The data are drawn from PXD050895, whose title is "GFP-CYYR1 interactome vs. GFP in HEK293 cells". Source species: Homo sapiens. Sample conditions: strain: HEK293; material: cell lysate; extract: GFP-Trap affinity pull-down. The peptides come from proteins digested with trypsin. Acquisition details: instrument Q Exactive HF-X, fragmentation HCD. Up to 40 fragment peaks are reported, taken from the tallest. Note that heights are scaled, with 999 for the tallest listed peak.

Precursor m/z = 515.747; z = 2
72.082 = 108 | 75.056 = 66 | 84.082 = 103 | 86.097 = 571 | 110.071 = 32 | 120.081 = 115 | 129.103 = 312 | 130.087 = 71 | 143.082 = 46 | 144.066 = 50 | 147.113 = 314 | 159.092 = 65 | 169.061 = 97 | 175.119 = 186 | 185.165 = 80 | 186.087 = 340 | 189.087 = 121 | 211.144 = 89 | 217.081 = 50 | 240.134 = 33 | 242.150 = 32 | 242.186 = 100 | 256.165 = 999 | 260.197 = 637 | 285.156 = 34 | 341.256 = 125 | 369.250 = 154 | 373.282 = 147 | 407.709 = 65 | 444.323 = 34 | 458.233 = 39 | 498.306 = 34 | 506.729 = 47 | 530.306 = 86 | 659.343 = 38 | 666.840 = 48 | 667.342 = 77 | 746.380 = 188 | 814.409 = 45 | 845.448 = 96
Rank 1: DTFDKNYK, 0.99
Modifications: none
Chemical formula: C46H67N11O16
Theoretical neutral mass: 1029.4767 Da
Cleavages seen: 4 of 7
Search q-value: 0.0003
Measured neutral mass: 1029.479 Da
Residues the ladder does not order: D4-Y7
Peak assignments: {"y(1)": 147.113, "y(5)": 667.342, "y(6)": 814.409, "y(6)++": 407.709, "y(7)++": 458.233, "b(2)": 217.081, "y(1)-H2O": 129.103, "y(1)-NH3": 130.087, "a(2)": 189.087, "imm K-NH3": 84.082, "imm F": 120.081}
Likely also present: GQVSEGGQLR [z=2] - y(1) 175.119, b(2) 186.087, b(3) 285.156, y(5) 530.306, y(7) 746.380, y(8) 845.448